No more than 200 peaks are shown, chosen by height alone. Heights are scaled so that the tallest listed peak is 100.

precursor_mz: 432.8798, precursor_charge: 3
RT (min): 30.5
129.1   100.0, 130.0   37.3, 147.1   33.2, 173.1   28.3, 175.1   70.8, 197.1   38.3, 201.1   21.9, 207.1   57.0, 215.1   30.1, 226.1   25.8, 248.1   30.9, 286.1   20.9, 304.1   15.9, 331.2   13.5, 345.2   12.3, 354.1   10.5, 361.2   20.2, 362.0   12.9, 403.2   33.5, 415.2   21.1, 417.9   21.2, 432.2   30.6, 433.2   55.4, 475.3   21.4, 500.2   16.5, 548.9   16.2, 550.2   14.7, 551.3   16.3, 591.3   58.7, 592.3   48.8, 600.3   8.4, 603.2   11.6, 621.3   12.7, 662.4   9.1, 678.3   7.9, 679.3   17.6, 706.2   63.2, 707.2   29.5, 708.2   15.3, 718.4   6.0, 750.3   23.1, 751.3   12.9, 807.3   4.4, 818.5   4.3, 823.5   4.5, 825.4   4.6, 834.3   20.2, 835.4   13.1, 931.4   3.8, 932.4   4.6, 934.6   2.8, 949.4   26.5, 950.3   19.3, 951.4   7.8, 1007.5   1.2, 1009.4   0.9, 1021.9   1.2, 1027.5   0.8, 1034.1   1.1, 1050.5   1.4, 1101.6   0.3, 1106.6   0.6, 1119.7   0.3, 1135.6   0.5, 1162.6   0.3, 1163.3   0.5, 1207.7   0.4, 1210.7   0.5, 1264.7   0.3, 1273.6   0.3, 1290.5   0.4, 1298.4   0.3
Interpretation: LSFDKDGMVER - 0.99
PTMs: none | Calculated mass: 1295.6180 Da | Precursor error: -0.3 ppm | Backbone bonds with an ion: 6 of 10 | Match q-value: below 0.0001 | Measured neutral mass: 1295.618 Da | Order not fixed by the main ion series: L1-S2, K5-M8
What each peak is:
173.1	a2
175.1	y1
201.1	b2
286.1	y2-H2O
304.1	y2
331.2	b3-NH3
354.1	y6 2+ or b6 2+
403.2	y3
417.9	y7 2+
475.3	y8 2+
548.9	y9 2+
591.3	y5 or b5
678.3	a6
706.2	y6 or b6
834.3	y7
835.4	y7 isotope
931.4	y8-H2O
932.4	y8-NH3
949.4	y8
950.3	y8 isotope

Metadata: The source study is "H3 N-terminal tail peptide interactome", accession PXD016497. The sample was sourced from Xenopus laevis. The sample: material: egg extract; extract: biotinylated H3.3 N-terminal tail peptide pull-down, streptavidin beads. The proteins underwent trypsin digestion. The spectra come from Orbitrap Fusion, and fragmentation was by HCD. Fragment tolerance: 0.5 m/z.